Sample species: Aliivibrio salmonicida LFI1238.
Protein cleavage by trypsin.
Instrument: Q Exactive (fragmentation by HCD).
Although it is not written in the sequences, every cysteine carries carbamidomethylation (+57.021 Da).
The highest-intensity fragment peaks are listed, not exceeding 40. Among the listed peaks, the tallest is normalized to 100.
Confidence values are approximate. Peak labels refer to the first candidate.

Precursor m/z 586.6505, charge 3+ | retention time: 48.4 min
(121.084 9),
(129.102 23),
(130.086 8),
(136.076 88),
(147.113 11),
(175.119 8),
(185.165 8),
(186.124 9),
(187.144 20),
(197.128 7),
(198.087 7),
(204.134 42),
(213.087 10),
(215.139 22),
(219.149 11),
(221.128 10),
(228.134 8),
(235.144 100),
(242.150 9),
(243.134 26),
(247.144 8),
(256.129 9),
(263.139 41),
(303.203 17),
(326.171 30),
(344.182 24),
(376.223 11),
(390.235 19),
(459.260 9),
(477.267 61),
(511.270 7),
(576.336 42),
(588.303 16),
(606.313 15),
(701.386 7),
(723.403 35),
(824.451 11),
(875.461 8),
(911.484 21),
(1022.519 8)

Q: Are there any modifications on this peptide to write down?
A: The answer is no.

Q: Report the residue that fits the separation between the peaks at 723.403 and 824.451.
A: Delta = 101.048; match: threonine (T) (residue mass 101.048).

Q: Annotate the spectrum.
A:
m/z 147.113: y1
m/z 204.134: y2
m/z 303.203: y3
m/z 390.235: y4
m/z 477.267: y5
m/z 576.336: y6
m/z 723.403: y7
m/z 824.451: y8
m/z 911.484: y9
m/z 263.139: b2
m/z 376.223: b3
m/z 606.313: b5
m/z 129.102: y1-H2O
m/z 130.086: y1-NH3
m/z 186.124: y2-H2O
m/z 459.260: y5-H2O
m/z 1022.519: y10-NH3
m/z 511.270: y10-H2O++
m/z 588.303: b5-H2O
m/z 701.386: b6-H2O
m/z 235.144: a2
m/z 187.144: internal TI-CO
m/z 197.128: internal TI-H2O
m/z 215.139: internal TI
m/z 219.149: internal FV-CO
m/z 242.150: internal IQ
m/z 243.134: internal LE
m/z 247.144: internal FV
m/z 326.171: internal LET-H2O
m/z 344.182: internal LET
m/z 136.076: Imm-Y

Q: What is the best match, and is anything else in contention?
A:
1. YVLETIQSTFVSSVGK (almost certain, 99%)

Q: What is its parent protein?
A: DegT/DnrJ/EryC1/StrS aminotransferase (VSAL_I0171, B6EPC8), residues 34 to 49.

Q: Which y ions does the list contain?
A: y1, y2, y3, y4, y5, y6, y7, y8 and y9.

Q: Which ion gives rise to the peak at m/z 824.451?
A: The peak at m/z 824.451 is the ion y8, which here means the last 8 residues (TFVSSVGK), charge 1+.